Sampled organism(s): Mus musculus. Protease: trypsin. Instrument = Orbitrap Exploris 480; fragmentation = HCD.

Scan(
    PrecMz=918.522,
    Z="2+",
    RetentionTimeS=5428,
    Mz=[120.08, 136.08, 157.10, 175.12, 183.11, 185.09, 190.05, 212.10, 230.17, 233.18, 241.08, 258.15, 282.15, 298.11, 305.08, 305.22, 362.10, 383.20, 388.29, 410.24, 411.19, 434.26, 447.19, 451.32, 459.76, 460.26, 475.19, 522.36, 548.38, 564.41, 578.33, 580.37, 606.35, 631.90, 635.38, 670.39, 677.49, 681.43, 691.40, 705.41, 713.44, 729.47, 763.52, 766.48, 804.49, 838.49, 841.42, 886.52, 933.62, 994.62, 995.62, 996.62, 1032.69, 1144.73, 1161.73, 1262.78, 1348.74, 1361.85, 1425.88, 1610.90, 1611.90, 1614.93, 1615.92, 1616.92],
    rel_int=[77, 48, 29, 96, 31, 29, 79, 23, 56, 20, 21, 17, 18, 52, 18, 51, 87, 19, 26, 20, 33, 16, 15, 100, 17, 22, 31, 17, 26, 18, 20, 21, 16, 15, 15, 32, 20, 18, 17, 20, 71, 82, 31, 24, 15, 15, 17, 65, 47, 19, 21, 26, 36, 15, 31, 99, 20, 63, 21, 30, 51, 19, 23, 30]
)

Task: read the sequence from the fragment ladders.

With a charge of 2+, the precursor at m/z 918.522 amounts to 1835.029 Da as a neutral molecule.

y ions, from the C-terminus, starting at water plus a proton (19.018):
y1 175.12: +156.10 = R
y(n) 763.52: +588.40 = a gap that fits K(+304.21) + R (order open)
y(n) 933.62: +170.10 = a gap that fits A + V, or G + L/I (order open)
y(n) 1032.69: +99.07 = V
y(n) 1161.73: +129.04 = E
y(n) 1262.78: +101.05 = T
y(n) 1361.85: +99.07 = V
The last y ion falls 474.19 short of MH+, which corresponds to a stretch of undetermined residues

The b ions, taken from the N-terminus, build up from a proton (1.007):
b1 190.05: +189.04 = M(+15.99) with the terminal +42.01
b2 305.08: +115.03 = D
b3 362.10: +57.02 = G
b4 475.19: +113.09 = L/I

These singly charged ions give only part of the sequence: [+42.0106]-M[+15.9949]DGLVTEV[170.10 Da][588.40 Da]R. L is written for L/I.

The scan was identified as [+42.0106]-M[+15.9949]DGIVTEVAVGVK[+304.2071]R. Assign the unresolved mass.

- AV: calculated 170.106, observed 170.10
- GVK[+304.2071]: calculated 588.392, observed 588.40
Calculated mass 1835.015 Da; observed 1835.029 Da.

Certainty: 0.99
Marked peaks: 1262.78 (y9) | 175.12 (y1) | 362.10 (b3) | 729.47 (y11-NH3(2+)) | 190.05 (b1) | 886.52 (p-CH4SO(2+)) | 1361.85 (y10) | 298.11 (b3-CH4SO) | 305.22 (cleaved tag) | 933.62 (y6) | 1032.69 (y7) | 411.19 (b4-CH4SO) | 1161.73 (y8) | 763.52 (y4) | 475.19 (b4) | 766.48 (y12(2+)) | 241.08 (b2-CH4SO) | 305.08 (b2) | 681.43 (y10(2+)) | 447.19 (a4) | 631.90 (y9(2+))